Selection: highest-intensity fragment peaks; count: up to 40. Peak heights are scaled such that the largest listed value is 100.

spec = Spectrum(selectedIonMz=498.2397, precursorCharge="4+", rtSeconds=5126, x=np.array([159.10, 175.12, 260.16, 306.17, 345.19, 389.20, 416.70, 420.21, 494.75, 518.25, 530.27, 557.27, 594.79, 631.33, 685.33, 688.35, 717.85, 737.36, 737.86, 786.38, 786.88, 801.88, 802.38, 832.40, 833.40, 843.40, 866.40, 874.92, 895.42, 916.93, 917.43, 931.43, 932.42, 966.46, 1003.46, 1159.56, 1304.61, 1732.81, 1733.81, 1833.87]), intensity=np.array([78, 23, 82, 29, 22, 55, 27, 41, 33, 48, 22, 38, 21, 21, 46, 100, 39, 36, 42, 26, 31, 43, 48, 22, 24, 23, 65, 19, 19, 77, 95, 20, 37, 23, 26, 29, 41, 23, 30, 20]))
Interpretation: IEEELGDEARFAGHNFR (prob. 99%)
Modifications: none
Molecular formula: C86H128N26O29
Calculated mass: 1988.9341 Da
Error: -2.2 ppm
Intensity explained: 92%
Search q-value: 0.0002
Protein's organism: Mus musculus
Order not fixed by the main ion series: I1-E2, A12-G13
Marked peaks: z1 at 159.10; y1 at 175.12; c2 at 260.16; z2 at 306.17; c3 at 389.20; z7(2+) at 416.70; z3 at 420.21; z8(2+) at 494.75; c4 at 518.25; z9(2+) at 530.27; z4 at 557.27; z10(2+) at 594.79; c5 at 631.33; z6 at 685.33; c6 at 688.35; c13(2+) at 717.85; z13(2+) at 737.36; z13(2+) 13C at 737.86; c14(2+) at 786.38; c14(2+) 13C at 786.88; z14(2+) at 801.88; z14(2+) 13C at 802.38; z7 at 832.40; z7+H at 833.40; c15(2+) at 843.40; z15(2+) at 866.40; c16(2+) at 916.93; c16(2+) 13C at 917.43; c8 at 932.42; c9 at 1003.46; c10 at 1159.56; z11+H at 1304.61; z15+H at 1732.81; z15+H 13C at 1733.81

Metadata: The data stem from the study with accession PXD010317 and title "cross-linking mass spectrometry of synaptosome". Biological source: Mus musculus. Experimental condition: run type: fraction series; strain: C57BL/6; material: hippocampus; extract: synaptosome fraction; treatment: DSSO cross-linking; fraction: SCX fraction 19. Protein digestion was performed with trypsin. For these measurements the instrument was LTQ Orbitrap Elite and fragmentation was done by ETD.